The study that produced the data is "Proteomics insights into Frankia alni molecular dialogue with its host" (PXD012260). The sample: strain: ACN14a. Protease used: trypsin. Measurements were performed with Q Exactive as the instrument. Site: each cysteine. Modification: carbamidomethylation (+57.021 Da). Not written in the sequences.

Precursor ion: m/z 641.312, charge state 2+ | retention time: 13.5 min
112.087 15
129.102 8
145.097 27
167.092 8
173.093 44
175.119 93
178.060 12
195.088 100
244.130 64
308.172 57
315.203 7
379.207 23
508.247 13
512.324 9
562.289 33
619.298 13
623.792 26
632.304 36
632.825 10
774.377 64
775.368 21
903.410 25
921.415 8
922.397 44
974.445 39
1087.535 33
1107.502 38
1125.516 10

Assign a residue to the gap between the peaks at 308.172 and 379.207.
The gap is 71.035, which matches alanine (A), residue mass 71.037.

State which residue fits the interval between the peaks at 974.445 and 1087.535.
The spacing of 113.090 matches leucine or isoleucine (L/I), whose residue mass is 113.084.

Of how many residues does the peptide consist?
13 amino acid residues.

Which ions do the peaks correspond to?
175.119 (y1 +R) | 562.289 (y6) | 774.377 (y8 +PD) | 903.410 (y9 +E) | 974.445 (y10 +A) | 1087.535 (y11 +L) | 195.088 (b2 +GH) | 308.172 (b3 +L) | 379.207 (b4 +A) | 508.247 (b5 +E) | 1107.502 (b12) | 167.092 (a2) | 632.304 (parent-H2O 2+) | 112.087 (imm(R-NH3))

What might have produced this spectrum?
{"GHLAEPDGTSAAR": "very high"}

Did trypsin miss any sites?
No site was missed.

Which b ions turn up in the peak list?
b2, b3, b4, b5 and b12.

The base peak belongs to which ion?
Peak at m/z 195.088, assigned b2: the first 2 residues (GH), charge 1+.

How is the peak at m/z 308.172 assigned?
Assignment for m/z 308.172: b3, i.e. the first 3 residues (GHL), charge 1+.